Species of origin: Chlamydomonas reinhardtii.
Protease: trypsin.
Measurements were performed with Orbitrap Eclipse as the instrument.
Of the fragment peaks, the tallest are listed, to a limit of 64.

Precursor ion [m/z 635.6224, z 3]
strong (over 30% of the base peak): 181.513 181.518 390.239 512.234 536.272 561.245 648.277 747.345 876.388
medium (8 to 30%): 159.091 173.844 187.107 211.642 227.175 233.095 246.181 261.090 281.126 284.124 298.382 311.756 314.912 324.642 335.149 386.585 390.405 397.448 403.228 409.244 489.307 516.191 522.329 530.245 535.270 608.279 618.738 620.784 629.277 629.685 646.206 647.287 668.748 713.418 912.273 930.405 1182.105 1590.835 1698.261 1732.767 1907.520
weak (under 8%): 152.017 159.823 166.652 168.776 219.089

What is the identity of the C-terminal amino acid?
Arginine, symbol R.

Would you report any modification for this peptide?
Yes, specifically carbamidomethylation on C15.

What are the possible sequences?
  MEWSIPADVEVSPEC(cam)R [99%]

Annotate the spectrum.
y5 at 648.277, y4 at 561.245, PADVE internal at 512.234, y7 at 876.388, y6 at 747.345, y5^2+ at 324.642, b5-H2O at 629.277, b8 at 930.405, y4^2+ at 281.126, b2 at 261.090, y2 at 335.149, b5 at 647.287, Imm-W at 159.091, PAD internal at 284.124, b4-H2O at 516.191, y11-H2O^2+ at 620.784, a2 at 233.095

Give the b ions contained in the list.
b2, b5 and b8.

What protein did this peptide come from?
Uncharacterized protein (CHLRE_06g292700v5, A8JFM9), residues 238 to 253.